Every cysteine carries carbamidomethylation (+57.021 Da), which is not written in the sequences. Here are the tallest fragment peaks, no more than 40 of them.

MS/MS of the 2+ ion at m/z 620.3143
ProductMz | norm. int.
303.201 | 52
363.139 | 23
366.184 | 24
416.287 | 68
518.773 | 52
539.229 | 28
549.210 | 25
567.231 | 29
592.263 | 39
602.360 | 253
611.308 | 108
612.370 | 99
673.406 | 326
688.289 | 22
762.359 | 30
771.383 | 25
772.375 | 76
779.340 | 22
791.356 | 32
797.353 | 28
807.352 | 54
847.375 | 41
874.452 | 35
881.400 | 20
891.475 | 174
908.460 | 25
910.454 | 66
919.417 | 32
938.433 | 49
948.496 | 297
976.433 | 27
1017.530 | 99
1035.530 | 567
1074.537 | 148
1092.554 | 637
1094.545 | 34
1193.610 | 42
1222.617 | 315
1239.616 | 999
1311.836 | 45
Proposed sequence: FGSGW[Dioxidation]AWLGVK, probability 90%
Modifications: dioxidation on W5
Calculated mass: 1238.6084 Da
Precursor error: +4.5 ppm
Matched intensity: 77%
Residues the ladder does not order: G9-K11
Explained peaks:
y3	303.201
y4	416.287
a5	539.229
b5-H2O	549.210
b5	567.231
y5	602.360
p-H2O++	611.308
y6	673.406
y7-NH3	874.452
y7	891.475
b8-H2O	919.417
y8	948.496
b9-H2O	976.433
y9-H2O	1017.530
y9	1035.530
y10-H2O	1074.537
y10	1092.554
p	1239.616

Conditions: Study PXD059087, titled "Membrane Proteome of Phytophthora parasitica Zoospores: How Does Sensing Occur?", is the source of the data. The sample was taken from Phytophthora nicotianae. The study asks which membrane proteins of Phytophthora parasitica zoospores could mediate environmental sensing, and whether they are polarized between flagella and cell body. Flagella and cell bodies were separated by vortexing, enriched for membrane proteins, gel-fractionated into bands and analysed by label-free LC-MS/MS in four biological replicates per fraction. Enzyme used for proteolysis: trypsin. Source instrument: timsTOF Pro.